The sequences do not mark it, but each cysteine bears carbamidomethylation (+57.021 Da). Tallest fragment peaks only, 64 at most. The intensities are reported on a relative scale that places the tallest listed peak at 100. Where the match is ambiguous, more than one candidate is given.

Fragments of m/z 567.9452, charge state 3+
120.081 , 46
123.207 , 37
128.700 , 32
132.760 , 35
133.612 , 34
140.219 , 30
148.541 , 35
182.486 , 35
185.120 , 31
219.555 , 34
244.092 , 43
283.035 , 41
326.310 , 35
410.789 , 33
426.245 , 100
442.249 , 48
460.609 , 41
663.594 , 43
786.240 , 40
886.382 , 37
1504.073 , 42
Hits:
1. AGDQVSDFSQQLPGPR (prob. 60%)
2. something else (prob. 40%)
Peak assignments: 426.245 y4, 244.092 b3, 120.081 Imm-F

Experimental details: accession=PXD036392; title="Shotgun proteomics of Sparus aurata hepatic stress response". Sample organism: Sparus aurata. Sample details: material: liver; trial: hypoxia; time: 48 h. Peptides were produced with trypsin as the protease. Source instrument: Q Exactive.